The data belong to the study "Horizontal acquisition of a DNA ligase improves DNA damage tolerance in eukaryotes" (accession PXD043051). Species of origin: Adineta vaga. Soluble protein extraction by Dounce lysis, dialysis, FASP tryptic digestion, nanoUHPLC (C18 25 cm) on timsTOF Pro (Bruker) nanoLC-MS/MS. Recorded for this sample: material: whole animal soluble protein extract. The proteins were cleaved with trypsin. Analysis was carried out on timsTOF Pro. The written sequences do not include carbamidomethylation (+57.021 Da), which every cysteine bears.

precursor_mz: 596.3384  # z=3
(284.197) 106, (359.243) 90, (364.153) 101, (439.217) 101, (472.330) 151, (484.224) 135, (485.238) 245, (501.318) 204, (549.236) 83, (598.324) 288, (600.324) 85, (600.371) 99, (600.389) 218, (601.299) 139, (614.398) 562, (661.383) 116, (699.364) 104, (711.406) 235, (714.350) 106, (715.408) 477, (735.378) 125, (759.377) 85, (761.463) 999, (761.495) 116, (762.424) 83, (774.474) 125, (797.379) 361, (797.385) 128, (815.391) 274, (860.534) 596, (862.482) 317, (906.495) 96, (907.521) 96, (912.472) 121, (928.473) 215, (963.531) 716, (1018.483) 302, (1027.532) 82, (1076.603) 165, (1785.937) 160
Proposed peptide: ILGAGGEILTFDQLALR, secure
Mods: none; Chemical formula: C81H135N21O24; Calculated mass: 1785.9989 Da; Mass error: -3.1 ppm; Bonds covered: 9 of 16; Order not fixed by the main ion series: I1-G3, A4-E7, A15-R17
Peak identities: 284.197 [b3]; 359.243 [y3]; 364.153 [internal TFD]; 472.330 [y4]; 598.324 [b7]; 600.389 [y5]; 711.406 [b8]; 715.408 [y6]; 862.482 [y7]; 907.521 [b10-H2O]; 963.531 [y8]; 1076.603 [y9]